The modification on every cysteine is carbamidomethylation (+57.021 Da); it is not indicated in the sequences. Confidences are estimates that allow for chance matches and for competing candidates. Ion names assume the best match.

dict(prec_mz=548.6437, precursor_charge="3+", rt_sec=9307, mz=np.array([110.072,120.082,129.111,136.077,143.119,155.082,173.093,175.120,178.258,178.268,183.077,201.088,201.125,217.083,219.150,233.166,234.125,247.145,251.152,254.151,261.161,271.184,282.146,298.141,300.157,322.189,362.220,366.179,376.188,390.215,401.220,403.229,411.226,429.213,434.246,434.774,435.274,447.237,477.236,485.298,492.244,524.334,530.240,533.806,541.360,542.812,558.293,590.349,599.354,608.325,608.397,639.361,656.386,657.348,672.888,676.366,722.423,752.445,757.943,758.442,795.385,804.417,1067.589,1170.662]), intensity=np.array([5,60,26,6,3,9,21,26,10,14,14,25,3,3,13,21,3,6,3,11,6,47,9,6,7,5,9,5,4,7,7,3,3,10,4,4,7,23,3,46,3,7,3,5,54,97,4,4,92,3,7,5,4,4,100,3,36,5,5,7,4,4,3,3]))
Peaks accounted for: 175.12 [y(1)+]; 541.36 [y(4)+]; 271.18 [y(4)++]; 656.39 [y(5)+]; 434.77 [y(7)++]; 485.30 [y(8)++]; 542.81 [y(9)++]; 599.35 [y(10)++]; 672.89 [y(11)++]; 722.42 [y(12)++]; 757.94 [y(13)++]; 201.09 [b(2)+]; 300.16 [b(3)+]; 524.33 [y(4)-NH3+]; 639.36 [y(5)-NH3+]; 752.45 [y(6)-NH3+]; 1067.59 [y(9)-NH3+]; 533.81 [y(9)-H2O++]; 590.35 [y(10)-H2O++]; 183.08 [b(2)-H2O+]; 282.15 [b(3)-H2O+]; 429.21 [b(4)-H2O+]; 173.09 [a(2)+]; 201.13 [int TV]; 217.08 [int DT]; 219.15 [int VF-CO]; 233.17 [int FI-CO]; 247.15 [int VF]; 261.16 [int FI]; 376.19 [int FID]; 477.24 [int FIDT]; 120.08 [immonium F]; 758.44 [y(13)++ iso1]
Interpretation: EAVFIDTVLDPLRR
Conf.: 99%
Runners-up: none close
Modifications: none
Monoisotopic mass: 1642.9043 Da
Mass error: +3.0 ppm
Matched intensity: 78%
Bonds covered: 10 of 13
Protein match: Dihydroorotase (pyrC, Q2KCZ6)
Species: Rhizobium etli
Precursor neutral mass: 1642.909 Da
Residues the ladder does not order: V8-L9, P11-R13

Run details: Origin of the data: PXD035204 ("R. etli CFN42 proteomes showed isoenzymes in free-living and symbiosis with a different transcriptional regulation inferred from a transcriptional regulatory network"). This one is from Rhizobium etli CFN 42. Sample details: strain: CFN42; material: bacteroids from root nodules; setting: symbiosis with Phaseolus vulgaris; time: 18 days post-inoculation. Proteins were cut into peptides with trypsin. Acquired on LTQ with HCD.